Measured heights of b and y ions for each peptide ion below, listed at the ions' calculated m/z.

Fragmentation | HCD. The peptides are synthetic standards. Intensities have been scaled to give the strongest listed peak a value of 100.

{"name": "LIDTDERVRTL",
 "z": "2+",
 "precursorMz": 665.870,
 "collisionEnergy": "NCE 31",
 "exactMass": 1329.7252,
 "masses": [132.102, 227.175, 322.714, 342.202, 387.235, 389.251, 444.749, 488.319, 495.272, 549.799, 552.786, 558.277, 600.323, 609.328, 1104.564],
 "heights": [7, 9, 7, 5, 59, 2, 4, 5, 64, 14, 9, 2, 10, 100, 4],
 "label": ["y1", "b2", "y5^2", "b3", "y6^2", "y3", "y7^2", "y4", "y8^2", "b9^2", "y9^2", "b5", "b10^2", "y10^2", "y9"]}

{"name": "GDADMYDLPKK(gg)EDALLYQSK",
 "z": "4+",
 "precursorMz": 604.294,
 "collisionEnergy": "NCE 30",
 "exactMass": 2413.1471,
 "masses": [147.113, 173.056, 234.145, 244.093, 319.679, 359.120, 362.203, 525.267, 638.351, 642.339, 654.843, 686.019, 718.891, 724.361, 751.435, 767.417, 822.472, 823.959, 881.473, 937.499, 963.004, 1028.525, 1066.542, 1308.679],
 "heights": [6, 38, 14, 12, 5, 7, 9, 45, 48, 6, 4, 7, 6, 4, 18, 100, 15, 31, 54, 7, 47, 9, 5, 4],
 "label": ["y1", "b2", "y2", "b3", "y5^2", "b4", "y3", "y4", "y5", "y15^3", "y10^2", "y16^3", "y11^2", "y17^3", "y6", "y12^2", "y7", "y13^2", "y14^2", "y8", "y15^2", "y16^2", "y9", "y10"]}

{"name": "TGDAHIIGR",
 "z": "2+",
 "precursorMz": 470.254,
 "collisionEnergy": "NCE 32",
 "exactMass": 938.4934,
 "masses": [159.076, 175.119, 232.140, 274.103, 298.187, 333.706, 345.224, 391.219, 419.730, 458.309, 482.199, 595.283, 595.367, 666.405, 781.432],
 "heights": [55, 62, 25, 35, 58, 32, 64, 18, 29, 100, 23, 14, 62, 22, 15],
 "label": ["b2", "y1", "y2", "b3", "y5^2", "y6^2", "y3", "y7^2", "y8^2", "y4", "b5", "b6", "y5", "y6", "y7"]}

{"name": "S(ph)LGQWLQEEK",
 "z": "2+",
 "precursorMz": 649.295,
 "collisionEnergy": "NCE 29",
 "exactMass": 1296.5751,
 "masses": [147.113, 281.090, 338.111, 405.198, 466.170, 480.743, 533.257, 646.341, 832.420, 960.479, 1017.500, 1130.584],
 "heights": [22, 11, 5, 25, 4, 26, 34, 49, 100, 90, 59, 6],
 "label": ["y1", "b2", "b3", "y3", "b4", "y7^2", "y4", "y5", "y6", "y7", "y8", "y9"]}

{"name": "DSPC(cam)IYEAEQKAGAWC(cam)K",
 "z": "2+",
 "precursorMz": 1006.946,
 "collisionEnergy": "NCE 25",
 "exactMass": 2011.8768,
 "masses": [147.113, 307.143, 460.150, 493.223, 564.260, 573.234, 621.281, 692.318, 720.832, 736.297, 777.375, 820.413, 857.390, 865.340, 905.916, 933.893, 936.377, 948.472, 949.432, 1065.419, 1077.515, 1148.552, 1193.478, 1277.594, 1392.610, 1440.658],
 "heights": [1, 14, 14, 14, 4, 13, 14, 11, 4, 8, 4, 7, 1, 7, 100, 3, 6, 9, 51, 4, 8, 14, 2, 11, 2, 11],
 "label": ["y1", "y2", "b4", "y3", "y4", "b5", "y5", "y6", "y12^2", "b6", "y13^2", "y7", "y14^2", "b7", "y15^2", "b16^2", "b8", "y8", "y16^2", "b9", "y9", "y10", "b10", "y11", "b12", "y12"]}

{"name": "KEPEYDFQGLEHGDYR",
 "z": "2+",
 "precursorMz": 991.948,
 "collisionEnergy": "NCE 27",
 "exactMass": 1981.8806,
 "masses": [258.145, 338.182, 510.231, 647.304, 750.331, 762.330, 776.332, 863.379, 927.900, 946.438, 1074.496, 1221.565, 1336.606, 1499.655, 1645.713, 1725.750],
 "heights": [3, 46, 8, 14, 3, 8, 8, 100, 8, 14, 8, 16, 11, 8, 14, 11],
 "label": ["b2", "y2", "y4", "b5", "y12^2", "b6", "y6", "y14^2", "y15^2", "y8", "y9", "y10", "b11", "y12", "b14", "y14"]}